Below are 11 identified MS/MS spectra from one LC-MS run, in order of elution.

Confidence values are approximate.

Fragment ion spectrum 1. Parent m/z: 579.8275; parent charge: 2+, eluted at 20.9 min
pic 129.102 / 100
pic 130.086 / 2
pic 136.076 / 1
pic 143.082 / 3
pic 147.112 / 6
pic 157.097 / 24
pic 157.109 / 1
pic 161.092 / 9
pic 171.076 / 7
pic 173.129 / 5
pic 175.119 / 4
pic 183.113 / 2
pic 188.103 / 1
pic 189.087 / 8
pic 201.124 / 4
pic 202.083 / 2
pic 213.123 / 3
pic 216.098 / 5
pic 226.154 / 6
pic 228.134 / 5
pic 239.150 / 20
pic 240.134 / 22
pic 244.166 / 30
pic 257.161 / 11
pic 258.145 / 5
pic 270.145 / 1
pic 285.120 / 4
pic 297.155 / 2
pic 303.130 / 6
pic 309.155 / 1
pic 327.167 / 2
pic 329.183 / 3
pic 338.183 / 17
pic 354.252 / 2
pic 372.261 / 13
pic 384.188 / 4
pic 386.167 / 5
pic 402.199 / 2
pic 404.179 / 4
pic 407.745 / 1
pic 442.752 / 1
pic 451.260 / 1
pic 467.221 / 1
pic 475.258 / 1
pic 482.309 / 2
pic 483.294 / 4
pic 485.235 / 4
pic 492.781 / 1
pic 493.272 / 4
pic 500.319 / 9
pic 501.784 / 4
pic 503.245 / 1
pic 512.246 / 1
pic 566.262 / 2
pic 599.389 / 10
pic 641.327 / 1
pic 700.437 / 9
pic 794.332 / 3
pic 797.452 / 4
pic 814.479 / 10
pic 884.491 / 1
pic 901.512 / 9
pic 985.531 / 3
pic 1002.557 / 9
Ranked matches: {"GVTSNTVQKPK": "firm"}
Monoisotopic mass: 1157.6404 Da | Explained intensity: 83% | Cleavages seen: 9 of 10
Marked peaks:
a2: 129.102
y1-NH3: 130.086
y1: 147.112
b2: 157.097
internal-TS-CO: 161.092
internal-TS-H2O: 171.076
internal-VT-CO: 173.129
internal-VT-H2O: 183.113
internal-NT-CO: 188.103
internal-TS: 189.087
internal-VT: 201.124
internal-SN: 202.083
internal-NT: 216.098
y2-H2O: 226.154
internal-VQ: 228.134
b3-H2O: 240.134
y2: 244.166
internal-QK: 257.161
b3: 258.145
internal-TSN-H2O: 285.120
internal-TSN: 303.130
b4-H2O: 327.167
internal-TVQ: 329.183
y3-H2O: 354.252
y3: 372.261
internal-VTSN: 402.199
internal-TSNT: 404.179
y7++: 407.745
y8++: 451.260
y4-H2O: 482.309
y4-NH3: 483.294
y9-H2O++: 492.781
y9-NH3++: 493.272
y4: 500.319
y9++: 501.784
y5: 599.389
b7-H2O: 641.327
y6: 700.437
y7-NH3: 797.452
y7: 814.479
y8-NH3: 884.491
y8: 901.512
y9-NH3: 985.531
y9: 1002.557

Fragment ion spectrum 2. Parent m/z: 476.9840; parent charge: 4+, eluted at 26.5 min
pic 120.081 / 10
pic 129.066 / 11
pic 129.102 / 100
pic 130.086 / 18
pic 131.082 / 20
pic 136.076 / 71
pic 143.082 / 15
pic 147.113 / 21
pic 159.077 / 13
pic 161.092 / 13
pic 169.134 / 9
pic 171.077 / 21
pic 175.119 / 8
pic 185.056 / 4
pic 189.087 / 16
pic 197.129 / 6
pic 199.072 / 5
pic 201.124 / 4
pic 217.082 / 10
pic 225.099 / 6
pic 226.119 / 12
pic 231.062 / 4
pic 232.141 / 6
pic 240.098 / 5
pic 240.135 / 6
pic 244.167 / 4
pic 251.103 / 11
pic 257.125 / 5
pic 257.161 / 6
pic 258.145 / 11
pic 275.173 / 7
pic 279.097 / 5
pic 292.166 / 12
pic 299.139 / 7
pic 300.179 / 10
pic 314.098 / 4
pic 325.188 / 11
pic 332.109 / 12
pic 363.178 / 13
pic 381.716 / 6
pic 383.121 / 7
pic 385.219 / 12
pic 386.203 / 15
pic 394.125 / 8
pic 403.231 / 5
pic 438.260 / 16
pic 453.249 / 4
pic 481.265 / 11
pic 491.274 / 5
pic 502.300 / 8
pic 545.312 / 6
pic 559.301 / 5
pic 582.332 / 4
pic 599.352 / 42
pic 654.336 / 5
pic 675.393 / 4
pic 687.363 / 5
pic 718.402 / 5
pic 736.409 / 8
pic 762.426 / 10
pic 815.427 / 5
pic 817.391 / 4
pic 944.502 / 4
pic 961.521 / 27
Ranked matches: {"ASTDDYYKPQHPVQQK": "firm"}
Monoisotopic mass: 1903.9064 Da | Explained intensity: 64% | Cleavages seen: 9 of 15
Marked peaks:
y1-H2O: 129.102
y1-NH3: 130.086
a2: 131.082
imm(Y): 136.076
y1: 147.113
b2: 159.077
y2-H2O: 257.161
y2-NH3: 258.145
y2: 275.173
y5++: 300.179
internal-TDD-H2O: 314.098
internal-PVQ: 325.188
internal-TDD: 332.109
internal-PQH: 363.178
y3-H2O: 385.219
y3-NH3: 386.203
internal-DDY: 394.125
y3: 403.231
internal-PVQQ: 453.249
y8++: 481.265
internal-KPQH: 491.274
y4: 502.300
y9++: 545.312
internal-PQHPV: 559.301
y5-NH3: 582.332
y5: 599.352
internal-PQHPVQ: 687.363
y6: 736.409
y8-NH3: 944.502
y8: 961.521

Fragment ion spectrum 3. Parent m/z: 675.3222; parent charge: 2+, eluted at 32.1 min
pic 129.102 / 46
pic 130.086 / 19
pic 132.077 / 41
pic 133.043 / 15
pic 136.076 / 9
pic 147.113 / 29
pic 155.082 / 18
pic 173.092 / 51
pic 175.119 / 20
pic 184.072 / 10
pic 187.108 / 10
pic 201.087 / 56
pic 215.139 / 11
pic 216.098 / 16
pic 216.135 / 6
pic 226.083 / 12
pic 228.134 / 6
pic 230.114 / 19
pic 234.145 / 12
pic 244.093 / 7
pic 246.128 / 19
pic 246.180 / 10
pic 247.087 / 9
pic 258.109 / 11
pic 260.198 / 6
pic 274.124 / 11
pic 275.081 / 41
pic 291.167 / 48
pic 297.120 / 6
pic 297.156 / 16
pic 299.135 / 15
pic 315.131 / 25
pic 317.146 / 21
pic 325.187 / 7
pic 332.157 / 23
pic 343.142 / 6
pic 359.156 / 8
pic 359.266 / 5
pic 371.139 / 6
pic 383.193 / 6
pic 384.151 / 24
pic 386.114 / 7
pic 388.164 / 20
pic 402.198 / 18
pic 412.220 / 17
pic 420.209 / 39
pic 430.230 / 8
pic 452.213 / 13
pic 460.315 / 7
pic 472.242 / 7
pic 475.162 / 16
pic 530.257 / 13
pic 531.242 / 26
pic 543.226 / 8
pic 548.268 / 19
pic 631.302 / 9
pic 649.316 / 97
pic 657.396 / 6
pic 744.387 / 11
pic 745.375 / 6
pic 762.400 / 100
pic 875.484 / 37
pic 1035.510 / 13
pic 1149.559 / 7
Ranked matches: {"AENC(cam)IITQEGSK": "firm"}
Monoisotopic mass: 1348.6293 Da | Explained intensity: 74% | Cleavages seen: 10 of 11
Marked peaks:
y1-H2O: 129.102
y1-NH3: 130.086
imm(C(cam)): 133.043
y1: 147.113
a2: 173.092
b2: 201.087
internal-IT: 215.139
internal-EN-CO: 216.098
y2-H2O: 216.135
internal-EN-H2O: 226.083
internal-TQ: 230.114
y2: 234.145
internal-EN: 244.093
internal-C(cam)I-CO: 246.128
internal-NC(cam)-CO: 247.087
internal-QE: 258.109
internal-C(cam)I: 274.124
internal-NC(cam): 275.081
y3: 291.167
b3-H2O: 297.120
b3: 315.131
internal-TQE: 359.156
internal-NC(cam)I: 388.164
y4-H2O: 402.198
y4: 420.209
internal-ITQE: 472.242
b4: 475.162
y5-H2O: 530.257
y5-NH3: 531.242
y5: 548.268
y6-H2O: 631.302
y6: 649.316
y7-H2O: 744.387
y7-NH3: 745.375
y7: 762.400
y8: 875.484
y9: 1035.510
y10: 1149.559

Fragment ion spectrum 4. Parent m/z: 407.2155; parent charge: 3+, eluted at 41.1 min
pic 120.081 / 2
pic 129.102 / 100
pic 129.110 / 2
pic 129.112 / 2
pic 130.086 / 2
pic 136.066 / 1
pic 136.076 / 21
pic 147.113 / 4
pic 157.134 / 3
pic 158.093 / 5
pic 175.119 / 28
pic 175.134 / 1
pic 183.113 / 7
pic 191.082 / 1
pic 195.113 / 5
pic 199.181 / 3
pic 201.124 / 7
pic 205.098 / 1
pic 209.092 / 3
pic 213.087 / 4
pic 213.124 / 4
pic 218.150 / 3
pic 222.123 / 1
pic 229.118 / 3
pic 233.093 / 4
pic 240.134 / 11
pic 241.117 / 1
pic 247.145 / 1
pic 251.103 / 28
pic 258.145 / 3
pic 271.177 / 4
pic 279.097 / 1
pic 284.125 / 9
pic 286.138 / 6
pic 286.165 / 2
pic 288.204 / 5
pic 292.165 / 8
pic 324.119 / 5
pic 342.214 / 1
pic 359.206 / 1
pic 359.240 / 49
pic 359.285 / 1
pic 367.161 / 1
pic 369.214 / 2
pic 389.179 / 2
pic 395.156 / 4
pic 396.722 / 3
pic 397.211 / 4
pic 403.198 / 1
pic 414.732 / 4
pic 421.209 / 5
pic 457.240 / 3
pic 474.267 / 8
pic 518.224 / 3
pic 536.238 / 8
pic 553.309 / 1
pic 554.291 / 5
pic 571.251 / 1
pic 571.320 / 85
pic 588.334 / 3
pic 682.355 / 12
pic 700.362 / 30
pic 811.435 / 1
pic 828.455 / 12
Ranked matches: {"IDYKEPDALR": "firm"}
Monoisotopic mass: 1218.6245 Da | Explained intensity: 67% | Cleavages seen: 8 of 9
Marked peaks:
imm(R): 129.112
imm(Y): 136.076
y1-NH3: 158.093
y1: 175.119
a2: 201.124
internal-PD: 213.087
b2: 229.118
internal-KE-H2O: 240.134
internal-DY-CO: 251.103
internal-KE: 258.145
y2-NH3: 271.177
internal-DY: 279.097
internal-PDA: 284.125
y5++: 286.165
y2: 288.204
internal-YK: 292.165
y3-NH3: 342.214
y3: 359.240
internal-PDAL: 397.211
internal-YKE-H2O: 403.198
y7++: 414.732
internal-YKE: 421.209
y4-NH3: 457.240
y4: 474.267
internal-DYKE: 536.238
y5-H2O: 553.309
y5-NH3: 554.291
y5: 571.320
y6-H2O: 682.355
y6: 700.362
y7-NH3: 811.435
y7: 828.455

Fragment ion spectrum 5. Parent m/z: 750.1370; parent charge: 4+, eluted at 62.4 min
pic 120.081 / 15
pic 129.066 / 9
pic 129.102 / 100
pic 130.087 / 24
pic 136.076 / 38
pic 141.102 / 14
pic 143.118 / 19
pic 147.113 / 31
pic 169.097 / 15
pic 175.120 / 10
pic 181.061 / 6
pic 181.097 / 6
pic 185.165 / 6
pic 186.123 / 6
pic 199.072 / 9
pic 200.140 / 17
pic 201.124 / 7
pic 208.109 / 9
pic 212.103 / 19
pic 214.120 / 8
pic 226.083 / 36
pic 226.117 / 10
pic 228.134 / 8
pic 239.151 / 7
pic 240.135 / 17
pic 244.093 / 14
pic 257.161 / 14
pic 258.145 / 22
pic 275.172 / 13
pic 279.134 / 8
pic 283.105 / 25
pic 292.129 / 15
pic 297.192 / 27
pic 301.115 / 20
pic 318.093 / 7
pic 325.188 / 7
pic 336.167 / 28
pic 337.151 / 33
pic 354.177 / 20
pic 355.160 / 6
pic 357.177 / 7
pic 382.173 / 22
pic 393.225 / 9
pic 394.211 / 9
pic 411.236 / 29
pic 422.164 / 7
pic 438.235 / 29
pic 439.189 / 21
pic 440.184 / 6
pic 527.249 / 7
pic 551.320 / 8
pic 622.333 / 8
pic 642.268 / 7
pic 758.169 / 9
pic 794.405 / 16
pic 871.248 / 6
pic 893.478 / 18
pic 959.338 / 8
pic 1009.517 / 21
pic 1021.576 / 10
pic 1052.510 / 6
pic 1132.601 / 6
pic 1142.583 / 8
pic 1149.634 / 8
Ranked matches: {"ENGVGIPAKNPNLSDDVQQKVNEIYQK": "good"}
Monoisotopic mass: 2996.5203 Da | Explained intensity: 58% | Cleavages seen: 11 of 26
Marked peaks:
y1-H2O: 129.102
y1-NH3: 130.087
imm(Y): 136.076
y1: 147.113
internal-GVG: 214.120
b2-H2O: 226.083
b2: 244.093
y2-H2O: 257.161
y2-NH3: 258.145
y2: 275.172
b3-H2O: 283.105
internal-PAK: 297.192
b3: 301.115
internal-SDD: 318.093
internal-PNL: 325.188
internal-NEI: 357.177
b4-H2O: 382.173
internal-PAKN: 411.236
y3: 438.235
internal-PNLSD: 527.249
y4: 551.320
internal-PAKNPN: 622.333
y6: 794.405
y7: 893.478
y17++: 1009.517
y8: 1021.576
y9-NH3: 1132.601
y9: 1149.634

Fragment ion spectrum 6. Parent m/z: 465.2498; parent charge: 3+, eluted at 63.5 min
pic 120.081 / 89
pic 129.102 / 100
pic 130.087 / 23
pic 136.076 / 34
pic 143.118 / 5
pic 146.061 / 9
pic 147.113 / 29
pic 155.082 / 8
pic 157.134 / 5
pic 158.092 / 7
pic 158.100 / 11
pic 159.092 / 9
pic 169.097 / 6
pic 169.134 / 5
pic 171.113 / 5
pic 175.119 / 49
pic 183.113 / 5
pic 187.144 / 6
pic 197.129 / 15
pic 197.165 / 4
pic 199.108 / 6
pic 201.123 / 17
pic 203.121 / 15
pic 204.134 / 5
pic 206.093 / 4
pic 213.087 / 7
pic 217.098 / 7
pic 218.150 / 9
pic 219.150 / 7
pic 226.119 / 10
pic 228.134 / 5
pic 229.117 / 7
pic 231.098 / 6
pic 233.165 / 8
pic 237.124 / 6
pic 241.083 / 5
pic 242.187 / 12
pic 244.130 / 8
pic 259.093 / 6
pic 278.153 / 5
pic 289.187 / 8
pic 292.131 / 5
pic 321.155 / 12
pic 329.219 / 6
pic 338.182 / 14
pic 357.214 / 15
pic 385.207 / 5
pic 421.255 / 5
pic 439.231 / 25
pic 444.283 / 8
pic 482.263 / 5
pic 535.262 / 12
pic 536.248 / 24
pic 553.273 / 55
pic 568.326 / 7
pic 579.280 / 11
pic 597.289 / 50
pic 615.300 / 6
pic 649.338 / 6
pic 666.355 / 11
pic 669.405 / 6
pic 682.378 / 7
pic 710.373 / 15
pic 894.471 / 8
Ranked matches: {"EELKDILNTYR": "firm"}
Monoisotopic mass: 1392.7249 Da | Explained intensity: 41% | Cleavages seen: 8 of 10
Marked peaks:
imm(Y): 136.076
y1-NH3: 158.092
y1: 175.119
a2: 231.098
b2-H2O: 241.083
b2: 259.093
y2-NH3: 321.155
y2: 338.182
internal-LKD: 357.214
y3: 439.231
b4-H2O: 482.263
y4-H2O: 535.262
y4-NH3: 536.248
y4: 553.273
y9++: 568.326
b5-H2O: 597.289
b5: 615.300
y5-NH3: 649.338
y5: 666.355
b6-H2O: 710.373
y7: 894.471

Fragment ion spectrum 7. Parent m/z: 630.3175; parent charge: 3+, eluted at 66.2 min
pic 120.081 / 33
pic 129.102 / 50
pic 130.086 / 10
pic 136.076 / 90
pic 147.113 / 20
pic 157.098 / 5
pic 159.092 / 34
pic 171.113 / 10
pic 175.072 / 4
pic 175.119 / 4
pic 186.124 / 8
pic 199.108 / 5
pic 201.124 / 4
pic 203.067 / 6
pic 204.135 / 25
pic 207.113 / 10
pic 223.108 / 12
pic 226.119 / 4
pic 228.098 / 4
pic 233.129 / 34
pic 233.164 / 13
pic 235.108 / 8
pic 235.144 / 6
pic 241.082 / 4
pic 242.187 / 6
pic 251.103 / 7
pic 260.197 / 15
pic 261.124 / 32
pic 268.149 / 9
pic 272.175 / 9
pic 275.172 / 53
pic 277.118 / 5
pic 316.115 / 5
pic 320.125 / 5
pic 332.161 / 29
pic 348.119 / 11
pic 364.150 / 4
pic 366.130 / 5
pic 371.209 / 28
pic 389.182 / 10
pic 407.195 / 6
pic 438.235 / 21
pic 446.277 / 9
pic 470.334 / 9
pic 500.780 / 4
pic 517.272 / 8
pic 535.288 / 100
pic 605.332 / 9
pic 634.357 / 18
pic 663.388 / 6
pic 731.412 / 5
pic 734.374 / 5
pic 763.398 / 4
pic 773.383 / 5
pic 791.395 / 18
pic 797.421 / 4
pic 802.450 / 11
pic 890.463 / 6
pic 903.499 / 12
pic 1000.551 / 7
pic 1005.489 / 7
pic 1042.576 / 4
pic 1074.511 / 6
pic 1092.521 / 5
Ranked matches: {"KLSFEEGVDSYVPYAGK": "firm"}
Monoisotopic mass: 1887.9254 Da | Explained intensity: 76% | Cleavages seen: 13 of 16
Marked peaks:
imm(F): 120.081
y1-H2O: 129.102
y1-NH3: 130.086
imm(Y): 136.076
y1: 147.113
internal-GV: 157.098
internal-DS-CO: 175.072
y2-H2O: 186.124
internal-LS: 201.124
internal-DS: 203.067
y2: 204.135
internal-SF-CO: 207.113
internal-SY-CO: 223.108
internal-PY-CO: 233.129
internal-SF: 235.108
b2: 242.187
internal-SY: 251.103
internal-PY: 261.124
y5++: 268.149
y3: 275.172
internal-FE: 277.118
internal-EEG: 316.115
internal-PYA: 332.161
internal-DSY-H2O: 348.119
internal-SFE: 364.150
internal-DSY: 366.130
internal-PYAG: 389.182
y4: 438.235
y5: 535.288
b5: 605.332
y6: 634.357
b6: 734.374
a7: 763.398
b7-H2O: 773.383
b7: 791.395
y7: 797.421
b8: 890.463
b9: 1005.489
b10-H2O: 1074.511
b10: 1092.521

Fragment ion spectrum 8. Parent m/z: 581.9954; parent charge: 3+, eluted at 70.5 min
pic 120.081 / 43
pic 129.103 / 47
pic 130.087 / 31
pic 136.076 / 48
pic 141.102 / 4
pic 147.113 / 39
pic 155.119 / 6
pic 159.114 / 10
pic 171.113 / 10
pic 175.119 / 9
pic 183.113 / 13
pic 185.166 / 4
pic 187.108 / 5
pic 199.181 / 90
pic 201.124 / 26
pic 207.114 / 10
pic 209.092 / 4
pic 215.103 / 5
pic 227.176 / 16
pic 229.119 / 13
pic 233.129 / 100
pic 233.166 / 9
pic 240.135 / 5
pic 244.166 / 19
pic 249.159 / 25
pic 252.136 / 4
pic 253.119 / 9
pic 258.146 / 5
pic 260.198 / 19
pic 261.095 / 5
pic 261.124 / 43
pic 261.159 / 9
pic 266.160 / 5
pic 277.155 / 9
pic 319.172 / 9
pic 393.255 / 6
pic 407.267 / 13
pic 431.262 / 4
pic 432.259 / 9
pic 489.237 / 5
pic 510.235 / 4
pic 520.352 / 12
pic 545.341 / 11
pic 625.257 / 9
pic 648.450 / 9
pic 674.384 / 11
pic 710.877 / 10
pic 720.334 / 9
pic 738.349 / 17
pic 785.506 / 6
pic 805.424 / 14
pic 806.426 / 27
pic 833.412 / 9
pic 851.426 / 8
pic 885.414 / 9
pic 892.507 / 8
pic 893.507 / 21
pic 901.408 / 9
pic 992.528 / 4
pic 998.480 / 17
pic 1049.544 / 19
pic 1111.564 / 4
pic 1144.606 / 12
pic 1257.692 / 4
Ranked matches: {"LIPYLDEDHKIFLK": "firm"}
Monoisotopic mass: 1742.9607 Da | Explained intensity: 41% | Cleavages seen: 10 of 13
Marked peaks:
imm(F): 120.081
y1-H2O: 129.103
y1-NH3: 130.087
imm(Y): 136.076
y1: 147.113
a2: 199.181
b2: 227.176
y2: 260.198
y6++: 393.255
y3: 407.267
internal-PYLD: 489.237
internal-EDHK: 510.235
y4: 520.352
y5: 648.450
y11++: 710.877
y6: 785.506
y9: 1144.606
y10: 1257.692

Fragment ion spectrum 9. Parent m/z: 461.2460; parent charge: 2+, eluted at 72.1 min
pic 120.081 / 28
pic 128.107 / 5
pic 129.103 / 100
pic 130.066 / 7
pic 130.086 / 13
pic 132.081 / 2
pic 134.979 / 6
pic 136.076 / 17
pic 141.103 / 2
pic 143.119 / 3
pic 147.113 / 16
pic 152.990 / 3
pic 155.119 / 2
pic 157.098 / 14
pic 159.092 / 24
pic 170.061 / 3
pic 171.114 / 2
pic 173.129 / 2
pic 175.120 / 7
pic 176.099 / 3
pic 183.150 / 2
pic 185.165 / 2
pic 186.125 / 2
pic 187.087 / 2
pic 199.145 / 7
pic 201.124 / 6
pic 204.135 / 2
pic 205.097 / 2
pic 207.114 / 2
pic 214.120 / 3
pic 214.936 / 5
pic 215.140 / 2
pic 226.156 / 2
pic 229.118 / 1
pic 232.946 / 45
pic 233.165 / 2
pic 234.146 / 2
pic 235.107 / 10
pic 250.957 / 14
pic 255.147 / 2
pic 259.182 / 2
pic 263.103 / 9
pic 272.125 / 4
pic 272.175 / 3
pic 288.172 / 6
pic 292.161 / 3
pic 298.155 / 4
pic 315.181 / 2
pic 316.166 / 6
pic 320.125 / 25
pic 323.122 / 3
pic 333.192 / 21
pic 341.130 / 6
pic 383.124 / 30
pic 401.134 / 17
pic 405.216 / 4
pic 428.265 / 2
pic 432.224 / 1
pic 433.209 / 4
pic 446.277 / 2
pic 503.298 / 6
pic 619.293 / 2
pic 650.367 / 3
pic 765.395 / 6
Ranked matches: {"GVDFGLWK": "firm"}
Monoisotopic mass: 920.4756 Da | Explained intensity: 55% | Cleavages seen: 6 of 7
Marked peaks:
imm(F): 120.081
a2: 129.103
y1-NH3: 130.086
internal-GL-CO: 143.119
y1: 147.113
b2: 157.098
imm(W): 159.092
internal-GL: 171.114
internal-FG: 205.097
internal-DF-CO: 235.107
internal-DF: 263.103
b3: 272.125
y2-H2O: 315.181
y2-NH3: 316.166
internal-DFG: 320.125
y2: 333.192
y3-H2O: 428.265
internal-DFGL: 433.209
y3: 446.277
y4: 503.298
y5: 650.367
y6: 765.395

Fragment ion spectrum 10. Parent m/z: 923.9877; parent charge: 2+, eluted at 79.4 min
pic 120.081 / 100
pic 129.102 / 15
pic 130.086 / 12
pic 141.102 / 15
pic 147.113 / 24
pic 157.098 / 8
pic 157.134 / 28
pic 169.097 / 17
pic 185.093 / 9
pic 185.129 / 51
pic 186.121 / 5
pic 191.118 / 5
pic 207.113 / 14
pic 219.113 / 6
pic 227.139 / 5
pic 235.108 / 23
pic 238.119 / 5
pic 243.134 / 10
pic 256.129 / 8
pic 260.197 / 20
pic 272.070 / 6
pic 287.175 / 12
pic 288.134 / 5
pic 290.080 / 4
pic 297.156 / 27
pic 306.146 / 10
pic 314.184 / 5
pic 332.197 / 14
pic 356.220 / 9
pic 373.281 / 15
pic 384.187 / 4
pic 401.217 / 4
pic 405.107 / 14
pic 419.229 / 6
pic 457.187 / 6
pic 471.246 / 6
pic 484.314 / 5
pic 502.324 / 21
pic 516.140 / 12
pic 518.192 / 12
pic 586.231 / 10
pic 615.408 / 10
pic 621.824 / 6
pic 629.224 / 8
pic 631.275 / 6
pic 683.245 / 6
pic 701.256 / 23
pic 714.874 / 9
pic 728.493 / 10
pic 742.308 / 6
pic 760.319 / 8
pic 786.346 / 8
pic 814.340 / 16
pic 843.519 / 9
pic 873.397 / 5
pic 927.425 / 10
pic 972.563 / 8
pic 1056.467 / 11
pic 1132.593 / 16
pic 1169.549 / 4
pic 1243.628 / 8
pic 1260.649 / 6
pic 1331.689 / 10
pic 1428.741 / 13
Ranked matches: {"LAFSPAQC(cam)EDLIELLK": "firm"}
Monoisotopic mass: 1845.9546 Da | Explained intensity: 85% | Cleavages seen: 14 of 15
Marked peaks:
imm(F): 120.081
y1-H2O: 129.102
y1-NH3: 130.086
internal-PA-CO: 141.102
y1: 147.113
internal-SP-CO: 157.098
a2: 157.134
internal-PA: 169.097
internal-SP: 185.093
b2: 185.129
internal-AF-CO: 191.118
internal-FS-CO: 207.113
internal-AF: 219.113
internal-FS: 235.108
internal-SPA-H2O: 238.119
internal-IE: 243.134
internal-SPA: 256.129
y2: 260.197
internal-C(cam)E-H2O: 272.070
internal-AFS-H2O: 288.134
internal-C(cam)E: 290.080
internal-PAQ: 297.156
internal-AFS: 306.146
b3-H2O: 314.184
b3: 332.197
internal-LIE: 356.220
y3: 373.281
internal-SPAQ: 384.187
b4-H2O: 401.217
internal-C(cam)ED: 405.107
b4: 419.229
internal-PAQC(cam): 457.187
internal-EDLI: 471.246
y4-H2O: 484.314
y4: 502.324
internal-C(cam)EDL: 518.192
internal-PAQC(cam)E: 586.231
y5: 615.408
y10-H2O++: 621.824
internal-PAQC(cam)ED: 701.256
y12++: 714.874
y6: 728.493
y7: 843.519
y8: 972.563
y9: 1132.593
y10-NH3: 1243.628
y10: 1260.649
y11: 1331.689
y12: 1428.741

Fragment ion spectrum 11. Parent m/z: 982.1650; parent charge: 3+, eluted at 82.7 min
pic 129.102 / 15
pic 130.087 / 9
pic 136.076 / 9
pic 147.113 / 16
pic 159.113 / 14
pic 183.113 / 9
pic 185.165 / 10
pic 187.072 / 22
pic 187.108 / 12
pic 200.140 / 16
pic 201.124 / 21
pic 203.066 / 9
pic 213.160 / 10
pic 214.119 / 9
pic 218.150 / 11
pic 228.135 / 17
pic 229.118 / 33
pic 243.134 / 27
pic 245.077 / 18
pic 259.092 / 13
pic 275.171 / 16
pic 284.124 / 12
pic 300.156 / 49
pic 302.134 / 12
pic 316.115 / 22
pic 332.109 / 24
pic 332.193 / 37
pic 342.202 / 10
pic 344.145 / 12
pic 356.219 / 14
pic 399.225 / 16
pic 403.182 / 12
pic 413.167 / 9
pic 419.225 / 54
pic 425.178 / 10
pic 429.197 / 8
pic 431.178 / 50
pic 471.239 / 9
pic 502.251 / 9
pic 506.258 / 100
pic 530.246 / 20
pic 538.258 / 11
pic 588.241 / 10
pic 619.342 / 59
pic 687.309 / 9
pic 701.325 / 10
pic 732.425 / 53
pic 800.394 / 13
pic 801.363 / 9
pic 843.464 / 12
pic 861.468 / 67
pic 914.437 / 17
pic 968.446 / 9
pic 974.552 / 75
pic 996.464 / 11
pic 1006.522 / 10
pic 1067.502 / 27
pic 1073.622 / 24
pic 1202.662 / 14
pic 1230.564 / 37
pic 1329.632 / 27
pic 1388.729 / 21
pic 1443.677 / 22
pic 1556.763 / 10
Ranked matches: {"VSDEVIDTHAYVNLGEEVIELLSSGGAK": "firm"}
Monoisotopic mass: 2943.4713 Da | Explained intensity: 90% | Cleavages seen: 22 of 27
Marked peaks:
y1-H2O: 129.102
y1-NH3: 130.087
imm(Y): 136.076
y1: 147.113
a2: 159.113
internal-VI-CO: 185.165
internal-GE: 187.072
b2: 187.108
y2-H2O: 200.140
y2-NH3: 201.124
internal-SD: 203.066
internal-VI: 213.160
internal-VN: 214.119
y2: 218.150
internal-NL: 228.135
internal-EV: 229.118
internal-IE: 243.134
internal-DE: 245.077
internal-EE: 259.092
y3: 275.171
b3-H2O: 284.124
internal-LGE: 300.156
b3: 302.134
internal-GEE: 316.115
internal-SDE: 332.109
y4: 332.193
internal-EVI: 342.202
internal-DEV: 344.145
internal-IEL: 356.219
a4: 403.182
b4-H2O: 413.167
y5: 419.225
internal-DTHA: 425.178
internal-LGEE: 429.197
b4: 431.178
a5: 502.251
y6: 506.258
b5: 530.246
y7: 619.342
y8: 732.425
y9-H2O: 843.464
y9: 861.468
y10: 974.552
b9: 996.464
b10: 1067.502
y11: 1073.622
y12: 1202.662
b11: 1230.564
b12: 1329.632
y14: 1388.729
b13: 1443.677
b14: 1556.763

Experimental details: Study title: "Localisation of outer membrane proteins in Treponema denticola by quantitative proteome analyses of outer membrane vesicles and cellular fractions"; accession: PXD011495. The sample originates from Treponema denticola ATCC 35405. Conditions of this sample: strain: ATCC 35405. Digestion enzyme: trypsin. Fragment spectra were generated by HCD and measured on Q Exactive.